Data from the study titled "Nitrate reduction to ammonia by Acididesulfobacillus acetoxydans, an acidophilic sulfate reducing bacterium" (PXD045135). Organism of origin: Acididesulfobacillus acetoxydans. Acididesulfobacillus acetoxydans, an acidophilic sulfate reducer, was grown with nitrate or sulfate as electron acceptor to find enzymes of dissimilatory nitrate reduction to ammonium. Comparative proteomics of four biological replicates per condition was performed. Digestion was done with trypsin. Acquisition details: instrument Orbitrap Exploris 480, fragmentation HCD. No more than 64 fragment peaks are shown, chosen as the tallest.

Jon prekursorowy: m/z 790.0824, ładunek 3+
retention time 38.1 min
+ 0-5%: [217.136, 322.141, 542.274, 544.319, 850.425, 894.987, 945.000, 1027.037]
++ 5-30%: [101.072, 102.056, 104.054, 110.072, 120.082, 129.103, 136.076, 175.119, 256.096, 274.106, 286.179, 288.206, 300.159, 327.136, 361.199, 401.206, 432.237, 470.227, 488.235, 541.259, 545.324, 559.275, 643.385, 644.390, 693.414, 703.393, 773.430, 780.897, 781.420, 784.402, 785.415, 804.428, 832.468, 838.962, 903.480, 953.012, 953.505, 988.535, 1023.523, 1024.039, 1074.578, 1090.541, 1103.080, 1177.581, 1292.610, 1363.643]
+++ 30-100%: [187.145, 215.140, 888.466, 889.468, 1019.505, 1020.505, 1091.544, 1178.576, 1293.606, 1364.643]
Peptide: YGTAAVEALREGAFGTMVALQGR
How sure: probable, 90%
Mods: none
Elemental formula: C103H166N30O32S
Monoisotopic mass: 2367.2005 Da
Share of listed intensity explained: 16%
Backbone bonds with an ion: 10 of 22
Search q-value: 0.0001
From protein: ATP-dependent 6-phosphofructokinase (pfkA, A0A8S0WH36)
Protein positions: 301-323
Species: Acididesulfobacillus acetoxydans
Precursor neutral mass: 2367.225 Da
Peak annotations: [(175.119, "y1"), (544.319, "y5"), (643.385, "y6"), (838.962, "y16++"), (903.480, "y17++"), (953.012, "y18++"), (988.535, "y19++"), (1024.039, "y20++"), (1074.578, "y21++"), (1103.080, "y22++"), (322.141, "b3"), (784.402, "precursor-NH3+++"), (101.072, "imm(Q)"), (102.056, "imm(E)"), (104.054, "imm(M)"), (120.082, "imm(F)"), (136.076, "imm(Y)")]
Likely co-fragmented peptide: TLADSAMDEVIAWR, 2+, precursor 789.39. Ions: b2 215.140, b3 286.179, y2 361.199, b4 401.206, y3 432.237, b5 488.235, y4 545.324, b6 559.275, y5 644.390, y6 773.430, y7 888.466, y8 1019.505, y9 1090.541, y12 1363.643